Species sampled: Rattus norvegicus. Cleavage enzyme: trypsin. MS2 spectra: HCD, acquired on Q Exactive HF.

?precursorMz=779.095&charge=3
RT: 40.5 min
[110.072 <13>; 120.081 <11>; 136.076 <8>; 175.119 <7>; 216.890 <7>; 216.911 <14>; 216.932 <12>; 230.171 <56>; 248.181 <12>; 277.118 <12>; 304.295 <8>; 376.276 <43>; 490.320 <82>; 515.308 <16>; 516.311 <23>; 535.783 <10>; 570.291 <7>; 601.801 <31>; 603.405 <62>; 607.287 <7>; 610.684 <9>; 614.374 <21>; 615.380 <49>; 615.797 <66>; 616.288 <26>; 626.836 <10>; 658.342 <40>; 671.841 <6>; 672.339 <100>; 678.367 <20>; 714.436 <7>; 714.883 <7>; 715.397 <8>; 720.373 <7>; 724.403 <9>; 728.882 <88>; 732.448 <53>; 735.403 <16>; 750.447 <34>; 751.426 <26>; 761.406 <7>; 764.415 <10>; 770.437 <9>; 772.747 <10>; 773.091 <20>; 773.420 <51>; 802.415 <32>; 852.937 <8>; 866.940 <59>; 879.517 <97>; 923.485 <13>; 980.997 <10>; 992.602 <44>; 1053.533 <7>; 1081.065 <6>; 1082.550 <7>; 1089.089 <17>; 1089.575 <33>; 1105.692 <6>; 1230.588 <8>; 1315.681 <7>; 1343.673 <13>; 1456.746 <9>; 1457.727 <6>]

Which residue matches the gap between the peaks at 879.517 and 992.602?
The observed gap, 113.085, agrees with the residue mass of leucine or isoleucine (L/I), 113.084.

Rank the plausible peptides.
(+229.16)-GNRPNSTNC(+57.02)IIFEINK(+229.16) (99%)

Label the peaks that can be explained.
b10++: 672.339
y5: 879.517
b11++: 728.882
y2: 490.320
b9++: 615.797
y3: 603.405
b13++: 866.940
intact tag: 230.171
y4: 732.448
precursor-NH3+++: 773.420
y6: 992.602
y1: 376.276
b12++: 802.415
precursor-H2O+++: 773.091
b14++: 923.485
b10: 1343.673
internal-FE: 277.118
imm. F: 120.081
b8++: 535.783
b11: 1456.746
b9: 1230.588
b9-NH3++: 607.287
b11-NH3++: 720.373
b8-NH3: 1053.533
y4-H2O: 714.436
a10: 1315.681
y7: 1105.692

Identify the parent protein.
A-kinase anchor protein SPHKAP (Sphkap, P0C6C0), residues 160 to 175.

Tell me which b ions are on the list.
b8, b9, b10, b11, b12, b13 and b14.